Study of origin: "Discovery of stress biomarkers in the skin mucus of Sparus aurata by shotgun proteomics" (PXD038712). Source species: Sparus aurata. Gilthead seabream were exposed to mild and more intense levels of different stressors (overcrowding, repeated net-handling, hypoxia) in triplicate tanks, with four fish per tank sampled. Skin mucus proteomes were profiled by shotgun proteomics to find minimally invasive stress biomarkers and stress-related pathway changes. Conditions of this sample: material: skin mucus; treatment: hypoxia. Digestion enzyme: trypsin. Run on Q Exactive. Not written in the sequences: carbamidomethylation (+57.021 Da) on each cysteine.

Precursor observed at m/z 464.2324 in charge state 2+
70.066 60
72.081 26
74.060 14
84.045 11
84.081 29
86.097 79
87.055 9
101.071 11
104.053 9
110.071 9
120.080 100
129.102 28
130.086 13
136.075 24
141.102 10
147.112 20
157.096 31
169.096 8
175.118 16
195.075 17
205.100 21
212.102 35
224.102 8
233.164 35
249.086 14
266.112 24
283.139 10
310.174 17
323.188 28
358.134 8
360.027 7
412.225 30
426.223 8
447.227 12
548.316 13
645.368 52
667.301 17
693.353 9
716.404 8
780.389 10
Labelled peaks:
y1	147.112
y2	310.174
y5	667.301
y6	780.389
y1-H2O	129.102
y1-NH3	130.086
a2	233.164
int NQD	358.134
immonium Q-NH3	84.045
immonium K-NH3	84.081
immonium L/I	86.097
immonium N	87.055
immonium Q	101.071
immonium F	120.080
immonium Y	136.075
Assignment: FLNQDYK
Conf.: 99%
Chemical formula: C43H62N10O13; Monoisotopic mass: 926.4498 Da; Error: +0.5 ppm; Bonds covered: 4 of 6; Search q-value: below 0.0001; Organism: Sparus aurata